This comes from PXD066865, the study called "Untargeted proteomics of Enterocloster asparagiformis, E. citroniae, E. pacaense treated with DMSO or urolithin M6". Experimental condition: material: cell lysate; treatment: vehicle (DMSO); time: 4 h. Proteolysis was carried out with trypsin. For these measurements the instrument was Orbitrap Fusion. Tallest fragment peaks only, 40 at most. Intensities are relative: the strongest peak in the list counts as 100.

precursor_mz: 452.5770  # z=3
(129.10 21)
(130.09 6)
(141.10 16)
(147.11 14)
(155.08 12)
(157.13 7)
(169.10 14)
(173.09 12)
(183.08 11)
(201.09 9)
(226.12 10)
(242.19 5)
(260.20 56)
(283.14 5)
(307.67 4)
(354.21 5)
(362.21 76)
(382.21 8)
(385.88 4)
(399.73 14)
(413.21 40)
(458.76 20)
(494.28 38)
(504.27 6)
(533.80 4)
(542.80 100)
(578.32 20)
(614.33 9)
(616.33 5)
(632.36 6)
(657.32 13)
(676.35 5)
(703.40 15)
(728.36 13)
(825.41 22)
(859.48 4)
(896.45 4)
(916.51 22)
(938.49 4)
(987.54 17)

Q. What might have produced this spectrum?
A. EAAPAGGVAKEDLK - very strong, 99%

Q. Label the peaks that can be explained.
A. y1 = 147.11, y2 = 260.20, y4 = 504.27, y5 = 632.36, y6 = 703.40, y8 = 859.48, y9 = 916.51, y9++ = 458.76, y10 = 987.54, y10++ = 494.28, y11++ = 542.80, y11+++ = 362.21, y12++ = 578.32, y12+++ = 385.88, b2 = 201.09, y1-H2O = 129.10, y1-NH3 = 130.09, y2-H2O = 242.19, y11-H2O++ = 533.80, b2-H2O = 183.08, a2 = 173.09, internal-AP-CO = 141.10, internal-AP = 169.10, internal-PAG = 226.12, internal-PAGG = 283.14, internal-PAGGV = 382.21